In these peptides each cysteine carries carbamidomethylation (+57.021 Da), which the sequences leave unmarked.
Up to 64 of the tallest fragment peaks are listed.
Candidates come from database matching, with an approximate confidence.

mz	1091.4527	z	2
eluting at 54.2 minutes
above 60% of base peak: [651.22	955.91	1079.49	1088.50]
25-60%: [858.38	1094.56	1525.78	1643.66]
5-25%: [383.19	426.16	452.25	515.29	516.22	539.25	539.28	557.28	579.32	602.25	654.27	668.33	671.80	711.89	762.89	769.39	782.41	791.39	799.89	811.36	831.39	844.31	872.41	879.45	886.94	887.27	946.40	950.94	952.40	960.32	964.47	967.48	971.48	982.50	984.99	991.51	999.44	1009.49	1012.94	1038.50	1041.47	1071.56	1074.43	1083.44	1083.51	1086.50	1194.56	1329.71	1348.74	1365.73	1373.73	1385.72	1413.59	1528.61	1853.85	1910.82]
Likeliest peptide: [Acetyl]-DNPGLDDDDDSAELESGTFK
Probability: 40%
Close rivals: another sequence or form, 60%
Observed mass: 2180.891 Da
Identified fragments:
383.19,internal-PGLD
426.16,b4
452.25,y4
539.25,b5
539.28,y5
654.27,b6
668.33,y6
955.91,y18++
964.47,y9-NH3
1012.94,y19++
1413.59,y13
1528.61,y14
1643.66,y15
1910.82,y18

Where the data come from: Species sampled: Arabidopsis thaliana. The sample: extract: IgG bead affinity purification, in-gel tryptic digest. The proteins were cleaved with trypsin. Data were collected on maXis.